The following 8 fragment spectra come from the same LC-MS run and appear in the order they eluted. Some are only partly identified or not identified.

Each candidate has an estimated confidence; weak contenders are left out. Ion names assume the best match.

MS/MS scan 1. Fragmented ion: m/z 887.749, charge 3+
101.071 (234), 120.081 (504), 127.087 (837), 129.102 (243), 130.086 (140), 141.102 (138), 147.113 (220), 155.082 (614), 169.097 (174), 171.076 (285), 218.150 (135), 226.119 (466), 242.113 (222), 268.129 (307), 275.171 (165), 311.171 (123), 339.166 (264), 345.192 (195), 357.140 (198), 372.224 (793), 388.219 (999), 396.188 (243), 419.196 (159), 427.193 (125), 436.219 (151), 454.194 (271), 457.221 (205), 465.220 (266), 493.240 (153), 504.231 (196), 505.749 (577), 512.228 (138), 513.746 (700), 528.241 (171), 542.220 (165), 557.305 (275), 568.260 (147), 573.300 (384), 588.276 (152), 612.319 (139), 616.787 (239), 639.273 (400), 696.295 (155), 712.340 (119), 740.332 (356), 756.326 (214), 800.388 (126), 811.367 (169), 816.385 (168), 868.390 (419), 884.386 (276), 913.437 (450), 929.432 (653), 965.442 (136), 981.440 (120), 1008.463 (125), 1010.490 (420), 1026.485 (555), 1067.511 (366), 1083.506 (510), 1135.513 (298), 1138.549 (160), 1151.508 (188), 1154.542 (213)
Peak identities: a2 at 101.071 | imm. F at 120.081 | int PG-CO at 127.087 | y1-H2O at 129.102 | y1-NH3 at 130.086 | int AP-CO at 141.102 | y1 at 147.113 | int PG at 155.082 | int AP at 169.097 | int P[Oxidation]G at 171.076 | y2 at 218.150 | b3 at 226.119 | int QP[Oxidation] at 242.113 | int GPP[Oxidation] at 268.129 | y3 at 275.171 | int AGPP[Oxidation] at 339.166 | int P[Oxidation]GAD at 357.140 | y4 at 388.219 | int P[Oxidation]GPAG at 396.188 | int PP[Oxidation]GPA at 436.219 | int PP[Oxidation]GAD at 454.194 | y10^2+ at 465.220 | int PP[Oxidation]GPAG at 493.240 | y11^2+ at 513.746 | int P[Oxidation]GADGQ at 542.220 | b13^2+ at 568.260 | y6 at 573.300 | b14^2+ at 616.787 | a8 at 712.340 | b8 at 740.332 | b9 at 811.367 | y9 at 816.385 | b10 at 868.390 | y10 at 929.432 | b11 at 965.442 | y11 at 1026.485 | y12 at 1083.506 | b13 at 1135.513 | y13 at 1154.542
Matches: {"GAPGDRGEAGPP[Oxidation]GPAGFAGPP[Oxidation]GADGQP[Oxidation]GAK": 0.60, "GAPGDRGEAGP[Oxidation]PGPAGFAGPP[Oxidation]GADGQP[Oxidation]GAK": 0.05}

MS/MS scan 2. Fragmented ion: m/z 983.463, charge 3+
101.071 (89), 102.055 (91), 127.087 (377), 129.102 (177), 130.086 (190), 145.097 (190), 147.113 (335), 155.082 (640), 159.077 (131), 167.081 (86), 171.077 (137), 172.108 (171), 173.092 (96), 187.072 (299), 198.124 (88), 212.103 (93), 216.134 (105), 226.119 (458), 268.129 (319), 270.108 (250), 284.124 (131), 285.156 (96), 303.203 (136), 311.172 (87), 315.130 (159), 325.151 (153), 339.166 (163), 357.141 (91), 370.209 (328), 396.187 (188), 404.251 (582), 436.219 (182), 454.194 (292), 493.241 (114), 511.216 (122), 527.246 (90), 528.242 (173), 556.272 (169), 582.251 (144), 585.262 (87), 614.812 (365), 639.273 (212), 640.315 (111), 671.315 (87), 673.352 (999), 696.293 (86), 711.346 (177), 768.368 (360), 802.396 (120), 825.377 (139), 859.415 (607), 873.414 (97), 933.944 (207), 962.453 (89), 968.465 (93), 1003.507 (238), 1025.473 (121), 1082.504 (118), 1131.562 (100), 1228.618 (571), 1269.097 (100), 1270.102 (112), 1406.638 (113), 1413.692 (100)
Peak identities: none
Matches: unidentified

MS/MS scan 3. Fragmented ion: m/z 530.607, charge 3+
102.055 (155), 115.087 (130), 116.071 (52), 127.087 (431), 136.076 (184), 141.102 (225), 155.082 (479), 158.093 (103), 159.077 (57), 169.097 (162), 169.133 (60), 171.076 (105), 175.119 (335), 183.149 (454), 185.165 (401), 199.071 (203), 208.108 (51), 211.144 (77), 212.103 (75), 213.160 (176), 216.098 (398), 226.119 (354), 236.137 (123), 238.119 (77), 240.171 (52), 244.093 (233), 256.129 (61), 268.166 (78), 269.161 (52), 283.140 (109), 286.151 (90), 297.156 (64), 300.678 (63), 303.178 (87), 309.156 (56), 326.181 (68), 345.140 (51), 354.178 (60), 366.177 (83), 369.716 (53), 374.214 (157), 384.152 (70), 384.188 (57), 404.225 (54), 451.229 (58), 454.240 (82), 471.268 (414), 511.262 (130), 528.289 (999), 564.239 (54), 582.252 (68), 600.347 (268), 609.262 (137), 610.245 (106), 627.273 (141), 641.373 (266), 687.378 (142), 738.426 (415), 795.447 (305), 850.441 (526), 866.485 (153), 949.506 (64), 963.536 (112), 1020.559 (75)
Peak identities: imm. E at 102.055 | int GP-CO at 127.087 | int PA-CO at 141.102 | int GP at 155.082 | y1-NH3 at 158.093 | int TG at 159.077 | int PA at 169.097 | y1 at 175.119 | int PI-CO at 183.149 | int PI at 211.144 | a2 at 216.098 | int GPA at 226.119 | y5^2+ at 236.137 | int TGP-H2O at 238.119 | b2 at 244.093 | int TGP at 256.129 | int GPI at 268.166 | int GPAG at 283.140 | y3-NH3 at 286.151 | int AGPA at 297.156 | y3 at 303.178 | b3 at 345.140 | y8^2+ at 369.716 | y4 at 374.214 | b4-H2O at 384.152 | int PAGPAG at 451.229 | y5-NH3 at 454.240 | y5 at 471.268 | y6-NH3 at 511.262 | y6 at 528.289 | b7-H2O at 609.262 | b7 at 627.273 | y7 at 641.373 | y8 at 738.426 | y9 at 795.447 | y10 at 866.485 | y11 at 963.536 | y12 at 1020.559
Matches: {"[Carbamidomethyl]-GETGPAGPAGPIGPAGAR": 0.70}

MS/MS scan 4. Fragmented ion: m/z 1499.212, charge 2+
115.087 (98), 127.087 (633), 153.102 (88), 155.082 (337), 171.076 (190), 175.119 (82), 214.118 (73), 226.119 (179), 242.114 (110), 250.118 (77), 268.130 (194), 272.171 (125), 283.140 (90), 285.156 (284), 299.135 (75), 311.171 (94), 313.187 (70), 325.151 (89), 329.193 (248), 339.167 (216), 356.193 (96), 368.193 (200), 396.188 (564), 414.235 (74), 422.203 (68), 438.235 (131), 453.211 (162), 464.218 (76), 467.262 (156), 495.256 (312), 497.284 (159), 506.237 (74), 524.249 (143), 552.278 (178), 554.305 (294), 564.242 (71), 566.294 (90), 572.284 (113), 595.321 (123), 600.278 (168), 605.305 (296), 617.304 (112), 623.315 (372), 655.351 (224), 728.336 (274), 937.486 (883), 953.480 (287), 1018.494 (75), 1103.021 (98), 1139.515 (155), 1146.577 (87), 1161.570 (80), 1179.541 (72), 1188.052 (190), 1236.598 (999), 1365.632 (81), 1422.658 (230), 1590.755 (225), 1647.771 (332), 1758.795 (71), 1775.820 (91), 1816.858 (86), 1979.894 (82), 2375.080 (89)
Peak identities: a2 at 127.087 | b2 at 155.082 | int P[Oxidation]G at 171.076 | y1 at 175.119 | int PQ at 226.119 | int P[Oxidation]GA at 242.114 | b3-H2O at 250.118 | b3 at 268.130 | y2 at 272.171 | int GPQ at 283.140 | int GAVG at 285.156 | int GAP[Oxidation]G at 299.135 | b4 at 325.151 | y3 at 329.193 | int PP[Oxidation]GA at 339.167 | a5 at 368.193 | b5 at 396.188 | int PP[Oxidation]GAV at 438.235 | int P[Oxidation]GPQG at 453.211 | a6 at 467.262 | b6 at 495.256 | y5 at 497.284 | b7 at 552.278 | y6 at 554.305 | a8 at 595.321 | int P[Oxidation]GPQGF at 600.278 | b8-H2O at 605.305 | b8 at 623.315 | y7 at 655.351 | y10 at 937.486 | b12 at 1018.494 | y23^2+ at 1103.021 | y25-NH3^2+ at 1179.541 | y25^2+ at 1188.052 | y13 at 1236.598 | y14 at 1365.632 | y15 at 1422.658 | y17 at 1590.755 | y18 at 1647.771 | y19-NH3 at 1758.795 | y19 at 1775.820 | y25 at 2375.080
Matches: {"GPP[Oxidation]GAVGAP[Oxidation]GPQGFQGPAGEP[Oxidation]GEPGQTGPAGPR": 0.60, "GPP[Oxidation]GAVGAP[Oxidation]GPQGFQGPAGEPGEP[Oxidation]GQTGPAGPR": 0.05}

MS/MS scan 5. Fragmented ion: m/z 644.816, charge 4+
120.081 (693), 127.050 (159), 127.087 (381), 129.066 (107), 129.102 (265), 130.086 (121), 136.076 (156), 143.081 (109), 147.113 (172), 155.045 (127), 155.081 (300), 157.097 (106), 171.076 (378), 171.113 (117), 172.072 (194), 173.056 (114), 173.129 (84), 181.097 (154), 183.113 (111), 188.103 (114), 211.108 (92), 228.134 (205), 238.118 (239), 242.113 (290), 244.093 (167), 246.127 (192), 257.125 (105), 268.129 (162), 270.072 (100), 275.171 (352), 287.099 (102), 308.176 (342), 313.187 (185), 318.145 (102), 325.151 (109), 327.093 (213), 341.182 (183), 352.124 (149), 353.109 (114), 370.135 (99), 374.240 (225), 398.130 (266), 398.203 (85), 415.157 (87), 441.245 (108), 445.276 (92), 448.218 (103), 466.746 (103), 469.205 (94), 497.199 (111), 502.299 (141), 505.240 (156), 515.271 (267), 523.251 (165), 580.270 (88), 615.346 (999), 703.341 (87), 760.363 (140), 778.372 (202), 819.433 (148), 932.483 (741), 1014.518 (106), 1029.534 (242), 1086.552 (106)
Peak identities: imm. F at 120.081 | int GP-CO at 127.087 | int GA at 129.066 | y1-H2O at 129.102 | y1-NH3 at 130.086 | int AA at 143.081 | y1 at 147.113 | b2-NH3 at 155.045 | int GP at 155.081 | int VG at 157.097 | int P[Oxidation]G at 171.076 | int AV at 171.113 | b2 at 172.072 | int DG at 173.056 | int PP[Oxidation]-CO at 183.113 | int PP[Oxidation] at 211.108 | int GAV at 228.134 | int P[Oxidation]GA at 242.113 | int DGA at 244.093 | int GAAG at 257.125 | int GPP[Oxidation] at 268.129 | b3-NH3 at 270.072 | y3 at 275.171 | b3 at 287.099 | y7^2+ at 308.176 | int P[Oxidation]GF at 318.145 | int GPP[Oxidation]G at 325.151 | b4-NH3 at 327.093 | int P[Oxidation]GAV at 341.182 | y4 at 374.240 | b5-NH3 at 398.130 | int P[Oxidation]GAVG at 398.203 | b5 at 415.157 | y5 at 445.276 | y10^2+ at 466.746 | b6-NH3 at 497.199 | y6 at 502.299 | y11^2+ at 515.271 | int PP[Oxidation]GPTG at 523.251 | y7 at 615.346 | y9 at 819.433 | y10 at 932.483 | y11 at 1029.534 | y12 at 1086.552
Matches: {"GNDGAVGAAGPP[Oxidation]GPTGPTGPP[Oxidation]GFP[Oxidation]GAVGAK": 0.35}

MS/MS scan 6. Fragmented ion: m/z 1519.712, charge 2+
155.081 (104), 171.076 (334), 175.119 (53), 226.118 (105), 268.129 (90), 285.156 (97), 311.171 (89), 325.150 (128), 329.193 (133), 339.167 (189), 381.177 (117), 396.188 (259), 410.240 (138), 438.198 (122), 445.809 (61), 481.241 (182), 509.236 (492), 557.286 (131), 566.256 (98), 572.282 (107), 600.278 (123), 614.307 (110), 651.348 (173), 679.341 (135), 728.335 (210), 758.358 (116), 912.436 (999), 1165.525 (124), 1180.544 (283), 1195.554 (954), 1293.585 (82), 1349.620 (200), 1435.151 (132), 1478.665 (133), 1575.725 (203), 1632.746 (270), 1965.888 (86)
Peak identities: int GP at 155.081 | int P[Oxidation]G at 171.076 | y1 at 175.119 | int PQ at 226.118 | int P[Oxidation]GP at 268.129 | int GPP[Oxidation]G at 325.150 | y3 at 329.193 | int PP[Oxidation]GA at 339.167 | int P[Oxidation]GPP[Oxidation] at 381.177 | int P[Oxidation]GPQ at 396.188 | int P[Oxidation]GPP[Oxidation]G at 438.198 | int P[Oxidation]GPP[Oxidation]GA at 509.236 | y5 at 557.286 | int P[Oxidation]GPQGF at 600.278 | y6 at 614.307 | a8 at 651.348 | b8 at 679.341 | y8 at 758.358 | y10 at 912.436 | y25^2+ at 1180.544 | y13 at 1195.554 | y29^2+ at 1349.620 | y16 at 1478.665 | y17 at 1575.725 | y18 at 1632.746
Matches: {"GLP[Oxidation]GPP[Oxidation]GAP[Oxidation]GPQGFQGPPGEPGEPGGSGPMGPR": 0.35}

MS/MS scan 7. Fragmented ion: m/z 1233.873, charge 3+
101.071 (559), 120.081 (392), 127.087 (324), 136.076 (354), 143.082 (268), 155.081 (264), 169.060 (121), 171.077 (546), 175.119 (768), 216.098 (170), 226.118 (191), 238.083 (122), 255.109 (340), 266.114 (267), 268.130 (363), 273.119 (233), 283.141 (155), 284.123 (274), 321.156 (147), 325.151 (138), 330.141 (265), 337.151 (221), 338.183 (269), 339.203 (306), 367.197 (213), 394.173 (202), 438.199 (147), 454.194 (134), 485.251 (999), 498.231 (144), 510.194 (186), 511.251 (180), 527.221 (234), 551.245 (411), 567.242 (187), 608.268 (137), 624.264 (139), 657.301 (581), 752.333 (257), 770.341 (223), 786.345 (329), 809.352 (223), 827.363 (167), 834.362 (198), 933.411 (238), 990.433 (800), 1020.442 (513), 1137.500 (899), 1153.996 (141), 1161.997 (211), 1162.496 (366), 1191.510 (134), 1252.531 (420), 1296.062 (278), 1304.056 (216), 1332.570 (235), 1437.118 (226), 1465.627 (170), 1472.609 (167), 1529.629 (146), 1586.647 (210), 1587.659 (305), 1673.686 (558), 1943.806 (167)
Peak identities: imm. Q at 101.071 | imm. F at 120.081 | int GP-CO at 127.087 | imm. Y at 136.076 | int P[Oxidation]G-CO at 143.082 | int GP at 155.081 | int P[Oxidation]G at 171.077 | y1 at 175.119 | int SQ at 216.098 | int GPA at 226.118 | b3-H2O at 255.109 | int GPP[Oxidation] at 268.130 | b3 at 273.119 | int QGP at 283.141 | int P[Oxidation]GP[Oxidation] at 284.123 | y2-NH3 at 321.156 | int GPP[Oxidation]G at 325.151 | b4 at 330.141 | y2 at 338.183 | int PP[Oxidation]GV at 367.197 | int P[Oxidation]GPP[Oxidation]G at 438.199 | int P[Oxidation]GP[Oxidation]P[Oxidation]G at 454.194 | y3 at 485.251 | int PP[Oxidation]GVSG at 511.251 | b6-H2O at 527.221 | int PP[Oxidation]GP[Oxidation]P[Oxidation]G at 551.245 | int P[Oxidation]GP[Oxidation]P[Oxidation]GP[Oxidation] at 567.242 | y5 at 657.301 | b9-H2O at 752.333 | b9 at 770.341 | y6 at 786.345 | b10-H2O at 809.352 | b10 at 827.363 | y7 at 933.411 | y8 at 990.433 | y19^2+ at 1020.442 | y9 at 1137.500 | y22^2+ at 1161.997 | y22^2+ iso1 at 1162.496 | y10 at 1252.531 | y28^2+ at 1437.118 | y29^2+ at 1465.627 | y12 at 1472.609 | y13 at 1529.629 | y14 at 1586.647 | y14 iso1 at 1587.659 | y15 at 1673.686
Matches: {"GSQGSQGPAGPP[Oxidation]GP[Oxidation]P[Oxidation]GP[Oxidation]P[Oxidation]GPP[Oxidation]GVSGGGYDFGFEGDFYR": 0.25, "GSQGSQGPAGP[Oxidation]P[Oxidation]GPP[Oxidation]GP[Oxidation]P[Oxidation]GPP[Oxidation]GVSGGGYDFGFEGDFYR": 0.25, "GSQGSQGPAGP[Oxidation]P[Oxidation]GP[Oxidation]P[Oxidation]GPP[Oxidation]GPP[Oxidation]GVSGGGYDFGFEGDFYR": 0.15}

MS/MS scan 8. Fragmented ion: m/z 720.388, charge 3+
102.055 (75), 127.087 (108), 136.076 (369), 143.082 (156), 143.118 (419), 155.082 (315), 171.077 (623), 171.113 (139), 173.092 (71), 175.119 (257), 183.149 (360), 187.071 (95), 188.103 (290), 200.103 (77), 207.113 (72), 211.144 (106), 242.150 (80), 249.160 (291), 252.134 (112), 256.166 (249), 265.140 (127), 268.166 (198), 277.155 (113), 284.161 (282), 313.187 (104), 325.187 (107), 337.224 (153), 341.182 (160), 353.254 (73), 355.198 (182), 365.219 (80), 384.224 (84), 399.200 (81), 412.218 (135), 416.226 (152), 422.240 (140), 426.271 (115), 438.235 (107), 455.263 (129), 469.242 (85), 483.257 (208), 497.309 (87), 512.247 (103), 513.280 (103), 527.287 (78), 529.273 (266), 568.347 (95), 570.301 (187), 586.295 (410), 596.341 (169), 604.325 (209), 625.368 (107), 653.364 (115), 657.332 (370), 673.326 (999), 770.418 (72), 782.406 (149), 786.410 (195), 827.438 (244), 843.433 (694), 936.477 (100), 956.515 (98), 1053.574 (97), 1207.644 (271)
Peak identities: imm. E at 102.055 | int PG-CO at 127.087 | int P[Oxidation]G-CO at 143.082 | a2 at 143.118 | int PG at 155.082 | int P[Oxidation]G at 171.077 | b2 at 171.113 | y1 at 175.119 | int PL-CO at 183.149 | int GE at 187.071 | y4-NH3^2+ at 200.103 | int PL at 211.144 | int GIA at 242.150 | int PGP at 252.134 | a3 at 256.166 | y5^2+ at 265.140 | int GPL at 268.166 | b3 at 284.161 | a4 at 313.187 | int GPLG at 325.187 | b4 at 341.182 | int P[Oxidation]GIA at 355.198 | int PGPL at 365.219 | y4-NH3 at 399.200 | int P[Oxidation]GIAG at 412.218 | y4 at 416.226 | int PGPLG at 422.240 | int P[Oxidation]GIAGA at 483.257 | y5-NH3 at 512.247 | y11^2+ at 527.287 | y5 at 529.273 | y6 at 586.295 | y13^2+ at 604.325 | a8 at 625.368 | b8 at 653.364 | y7 at 673.326 | y8 at 786.410 | y9 at 843.433 | y10 at 956.515 | y11 at 1053.574 | y13 at 1207.644
Matches: {"GLP[Oxidation]GIAGALGEPGPLGISGP[Oxidation]P[Oxidation]GAR": 0.65}

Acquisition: The analysed material came from Mus musculus. The sample: material: plantaris tendon; genotype: scleraxis mutant; treatment: mechanical overload; time: 7 days overload; extract: 4 M guanidine-HCl soluble fraction. Digestion was done with trypsin. MS instrument: Q Exactive.